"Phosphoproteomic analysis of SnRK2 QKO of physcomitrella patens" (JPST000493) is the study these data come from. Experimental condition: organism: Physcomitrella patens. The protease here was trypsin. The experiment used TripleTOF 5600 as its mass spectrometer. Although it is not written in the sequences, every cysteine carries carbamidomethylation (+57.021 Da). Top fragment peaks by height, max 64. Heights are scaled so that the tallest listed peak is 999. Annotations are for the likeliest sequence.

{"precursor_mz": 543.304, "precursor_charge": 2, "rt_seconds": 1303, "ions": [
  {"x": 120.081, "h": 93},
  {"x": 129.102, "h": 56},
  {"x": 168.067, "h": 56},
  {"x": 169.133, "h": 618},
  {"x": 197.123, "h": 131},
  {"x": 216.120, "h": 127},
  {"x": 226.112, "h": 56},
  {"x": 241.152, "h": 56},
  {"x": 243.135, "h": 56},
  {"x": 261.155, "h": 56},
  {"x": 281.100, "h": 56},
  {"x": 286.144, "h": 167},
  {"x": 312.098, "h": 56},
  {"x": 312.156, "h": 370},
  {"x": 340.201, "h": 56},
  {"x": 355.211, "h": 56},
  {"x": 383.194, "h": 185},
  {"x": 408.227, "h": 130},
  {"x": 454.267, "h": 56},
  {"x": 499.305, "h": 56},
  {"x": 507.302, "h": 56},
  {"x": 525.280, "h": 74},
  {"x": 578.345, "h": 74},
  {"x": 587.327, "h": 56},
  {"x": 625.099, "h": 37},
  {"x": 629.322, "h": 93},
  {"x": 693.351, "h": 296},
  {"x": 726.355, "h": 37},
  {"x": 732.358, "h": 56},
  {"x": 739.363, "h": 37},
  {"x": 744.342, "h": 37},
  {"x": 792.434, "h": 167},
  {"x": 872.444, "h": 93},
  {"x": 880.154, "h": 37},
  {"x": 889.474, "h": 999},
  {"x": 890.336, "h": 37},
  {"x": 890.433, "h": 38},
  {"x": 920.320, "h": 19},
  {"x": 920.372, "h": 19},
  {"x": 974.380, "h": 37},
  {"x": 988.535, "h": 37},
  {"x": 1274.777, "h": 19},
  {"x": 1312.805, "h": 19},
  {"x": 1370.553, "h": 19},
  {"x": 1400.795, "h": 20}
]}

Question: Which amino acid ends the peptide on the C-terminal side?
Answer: That is lysine (K).

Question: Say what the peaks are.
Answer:
mz,ion
261.155,y2+ +NK
408.227,y3+ +F
507.302,y4+ +V
693.351,y6+ +DA
792.434,y7+ +V
889.474,y8+ +P
988.535,y9+ +V
129.102,y1-H2O+
872.444,y8-NH3+
169.133,a2+
312.156,int(PVD)
383.194,int(PVDA)
120.081,Imm-F

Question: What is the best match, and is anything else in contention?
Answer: PVPVDAVFNK [confident]

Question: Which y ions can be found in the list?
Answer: y2, y3, y4, y6, y7, y8 and y9.